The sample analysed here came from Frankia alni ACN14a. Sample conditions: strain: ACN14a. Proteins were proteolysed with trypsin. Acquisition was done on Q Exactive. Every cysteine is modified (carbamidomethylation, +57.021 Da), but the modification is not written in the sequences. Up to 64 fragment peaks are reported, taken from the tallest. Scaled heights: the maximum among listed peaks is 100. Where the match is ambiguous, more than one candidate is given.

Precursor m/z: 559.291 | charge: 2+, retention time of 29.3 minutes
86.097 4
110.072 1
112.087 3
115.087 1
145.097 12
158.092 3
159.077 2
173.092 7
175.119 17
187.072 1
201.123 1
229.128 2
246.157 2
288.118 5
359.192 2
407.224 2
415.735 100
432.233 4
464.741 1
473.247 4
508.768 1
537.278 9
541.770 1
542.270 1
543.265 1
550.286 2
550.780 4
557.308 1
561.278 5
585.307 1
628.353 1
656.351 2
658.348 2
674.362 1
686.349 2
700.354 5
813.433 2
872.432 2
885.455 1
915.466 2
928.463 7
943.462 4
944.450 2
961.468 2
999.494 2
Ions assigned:
m/z 86.10: imm. L/I
m/z 112.09: imm. R-NH3
m/z 145.10: a2
m/z 158.09: y1-NH3
m/z 159.08: internal AD-CO
m/z 173.09: b2
m/z 175.12: y1
m/z 187.07: internal AD
m/z 229.13: y2-NH3
m/z 246.16: y2
m/z 288.12: b3
m/z 359.19: y5(2+)
m/z 407.22: y6-NH3(2+)
m/z 415.74: y6(2+)
m/z 432.23: y3
m/z 464.74: y7-NH3(2+)
m/z 473.25: y7(2+)
m/z 508.77: y8(2+)
m/z 543.27: y4-H2O
m/z 550.29: precursor-H2O(2+)
m/z 550.78: precursor-NH3(2+)
m/z 557.31: b5
m/z 561.28: y4
m/z 658.35: a6
m/z 686.35: b6
m/z 700.35: y5-NH3
m/z 813.43: y6-NH3
m/z 872.43: b7
m/z 915.47: a8
m/z 928.46: y7-NH3
m/z 943.46: b8
m/z 999.49: y8-NH3
Proposed sequence: TADIREWAR
Reliability: 99%
Mods: none
Calculated monoisotopic mass: 1116.5676 Da
Matched intensity: 89%
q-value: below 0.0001
Protein match: Lysyl tRNA synthetase-like protein (FRAAL5690, Q0RDZ4)
Location: 81-89
Precursor neutral mass: 1116.567 Da